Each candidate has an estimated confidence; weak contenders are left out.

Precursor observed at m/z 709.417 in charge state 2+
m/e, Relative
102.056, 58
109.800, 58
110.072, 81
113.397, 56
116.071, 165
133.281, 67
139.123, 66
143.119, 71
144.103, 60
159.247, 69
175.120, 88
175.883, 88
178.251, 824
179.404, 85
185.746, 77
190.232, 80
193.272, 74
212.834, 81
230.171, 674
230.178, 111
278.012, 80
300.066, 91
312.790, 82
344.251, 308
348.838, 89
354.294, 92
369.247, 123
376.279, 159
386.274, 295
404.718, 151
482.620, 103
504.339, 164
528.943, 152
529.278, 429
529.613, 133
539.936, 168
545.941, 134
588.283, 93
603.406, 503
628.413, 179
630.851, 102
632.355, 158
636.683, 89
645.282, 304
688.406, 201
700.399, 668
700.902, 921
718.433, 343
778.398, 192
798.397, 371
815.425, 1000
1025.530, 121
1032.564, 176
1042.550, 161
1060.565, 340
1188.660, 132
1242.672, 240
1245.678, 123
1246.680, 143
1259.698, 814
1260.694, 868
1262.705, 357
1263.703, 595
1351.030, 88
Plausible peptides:
#1 [TMT6plex]-RAQDDVQK[TMT6plex] 95%
Chemical formula: C54[13C]8H106N16[15N]2O19
Matched intensity: 37%
Protein's organism: Desulfitobacterium hafniense
Order not fixed by the main ion series: A2-D4
Interpreted peaks: 230.171 whole tag, 376.279 y1, 386.274 b1, 504.339 y2, 603.406 y3, 700.399 b4, 700.902 parent-NH3++, 718.433 y4, 798.397 b5-NH3, 815.425 b5, 1025.530 b7-NH3, 1032.564 y7, 1042.550 b7

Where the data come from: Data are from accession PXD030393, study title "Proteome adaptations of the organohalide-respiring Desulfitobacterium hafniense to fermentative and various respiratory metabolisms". The sample was taken from Desulfitobacterium hafniense DCB-2. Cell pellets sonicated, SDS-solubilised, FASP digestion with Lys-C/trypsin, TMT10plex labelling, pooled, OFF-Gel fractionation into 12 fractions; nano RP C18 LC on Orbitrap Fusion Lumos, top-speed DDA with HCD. Sample conditions: strain: DCB-2; material: cells; extract: OFF-Gel peptide fraction; fraction: 07. Digestion protease: trypsin. Instrument: Orbitrap Fusion Lumos; fragmentation: HCD.